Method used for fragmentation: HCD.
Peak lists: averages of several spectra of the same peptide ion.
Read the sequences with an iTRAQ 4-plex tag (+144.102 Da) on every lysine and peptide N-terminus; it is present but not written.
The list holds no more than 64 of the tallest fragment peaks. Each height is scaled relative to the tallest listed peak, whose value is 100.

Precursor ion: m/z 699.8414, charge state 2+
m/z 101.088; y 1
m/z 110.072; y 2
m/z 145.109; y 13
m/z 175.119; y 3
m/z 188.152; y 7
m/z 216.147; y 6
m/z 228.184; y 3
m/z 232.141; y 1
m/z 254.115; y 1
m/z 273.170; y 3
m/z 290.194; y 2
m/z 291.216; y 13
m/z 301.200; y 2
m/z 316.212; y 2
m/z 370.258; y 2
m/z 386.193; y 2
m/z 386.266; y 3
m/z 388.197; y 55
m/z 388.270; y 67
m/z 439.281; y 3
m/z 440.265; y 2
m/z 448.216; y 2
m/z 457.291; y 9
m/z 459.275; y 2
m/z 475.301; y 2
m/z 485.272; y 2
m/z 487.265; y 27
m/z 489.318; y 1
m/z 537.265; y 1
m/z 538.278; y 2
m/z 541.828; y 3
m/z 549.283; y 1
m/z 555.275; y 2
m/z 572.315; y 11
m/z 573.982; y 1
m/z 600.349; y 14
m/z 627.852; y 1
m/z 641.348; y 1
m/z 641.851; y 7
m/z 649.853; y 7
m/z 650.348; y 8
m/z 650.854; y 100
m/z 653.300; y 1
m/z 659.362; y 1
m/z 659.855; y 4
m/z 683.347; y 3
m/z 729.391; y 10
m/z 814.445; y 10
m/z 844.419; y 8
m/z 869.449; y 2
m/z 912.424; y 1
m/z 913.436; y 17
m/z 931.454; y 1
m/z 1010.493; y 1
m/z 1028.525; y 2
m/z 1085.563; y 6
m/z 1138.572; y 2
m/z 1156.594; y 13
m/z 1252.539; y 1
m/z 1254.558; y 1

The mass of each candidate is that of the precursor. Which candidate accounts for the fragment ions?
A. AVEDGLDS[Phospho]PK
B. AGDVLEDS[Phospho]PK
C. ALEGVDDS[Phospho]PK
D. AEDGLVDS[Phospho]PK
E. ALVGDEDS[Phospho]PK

Candidate B. Per candidate, the matched b and y ions number 6 for A, 10 for B, 6 for C, 6 for D and 7 for E.

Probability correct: 0.99
Annotated peaks: y1 (291.216); y2 (388.270); y6 (912.424); b1 (216.147); b2 (273.170); b3 (388.197); b4 (487.265); b5 (600.349); b6 (729.391); b7 (844.419); y2-H2O (370.258); y3-H3PO4 (457.291); y3-H2O (537.265); y4-H3PO4 (572.315); y6-H3PO4 (814.445); y9-H3PO4 (1085.563); b8-H3PO4 (913.436); b9-H3PO4 (1010.493); a1 (188.152); a4 (459.275); precursor-H3PO4²⁺ (650.854); cleaved tag (145.109)